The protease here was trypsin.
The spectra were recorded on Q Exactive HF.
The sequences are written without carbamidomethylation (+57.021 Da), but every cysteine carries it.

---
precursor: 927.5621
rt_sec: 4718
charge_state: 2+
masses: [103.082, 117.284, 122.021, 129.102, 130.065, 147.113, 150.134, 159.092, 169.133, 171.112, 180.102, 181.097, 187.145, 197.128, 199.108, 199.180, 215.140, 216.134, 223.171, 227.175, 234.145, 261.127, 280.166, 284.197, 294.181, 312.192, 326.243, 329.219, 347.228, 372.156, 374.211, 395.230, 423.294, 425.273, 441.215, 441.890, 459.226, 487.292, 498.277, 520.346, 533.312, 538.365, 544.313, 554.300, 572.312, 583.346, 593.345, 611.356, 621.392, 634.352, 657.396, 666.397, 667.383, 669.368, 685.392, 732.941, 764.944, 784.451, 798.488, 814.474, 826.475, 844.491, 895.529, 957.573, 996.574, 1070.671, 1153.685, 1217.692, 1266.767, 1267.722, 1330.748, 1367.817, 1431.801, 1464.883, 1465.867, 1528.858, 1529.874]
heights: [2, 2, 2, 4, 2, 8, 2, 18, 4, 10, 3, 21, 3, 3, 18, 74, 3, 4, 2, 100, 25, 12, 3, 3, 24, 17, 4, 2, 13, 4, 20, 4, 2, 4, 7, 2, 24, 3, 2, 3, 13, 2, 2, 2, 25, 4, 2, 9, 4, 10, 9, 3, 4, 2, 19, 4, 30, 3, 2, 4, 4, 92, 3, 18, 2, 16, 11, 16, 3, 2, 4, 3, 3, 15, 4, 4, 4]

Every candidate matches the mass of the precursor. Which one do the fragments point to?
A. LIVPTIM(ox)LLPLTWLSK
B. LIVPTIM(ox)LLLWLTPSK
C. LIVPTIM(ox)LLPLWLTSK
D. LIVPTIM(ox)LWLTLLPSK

The peptide is LIVPTIM(ox)LLPLTWLSK (A).

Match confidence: 0.99
Assigned peaks:
129.102  y1-H2O
147.113  y1
159.092  imm(W)
169.133  int. VP-CO
171.112  int. PT-CO
181.097  int. PT-H2O
187.145  int. TI-CO
197.128  int. VP
199.108  int. PT
199.180  a2
215.140  int. TI
216.134  y2-H2O
227.175  b2
234.145  y2
261.127  int. IM(ox)
294.181  int. PTI-H2O
312.192  int. PTI
326.243  b3
329.219  y3-H2O
347.228  y3
374.211  int. IM(ox)L
423.294  b4
425.273  int. LPLT
459.226  int. PTIM(ox)
487.292  int. IM(ox)LL
533.312  y4
572.312  int. PTIM(ox)L
611.356  int. PLTWL
634.352  y5
685.392  int. PTIM(ox)LL
732.941  y13-CH4SO 2+
764.944  y13 2+
784.451  b7
814.474  y14 2+
826.475  y7-H2O
844.491  y7
957.573  y8
1070.671  y9
1217.692  y10
1367.817  y12-CH4SO
1431.801  y12
1464.883  y13-CH4SO
1528.858  y13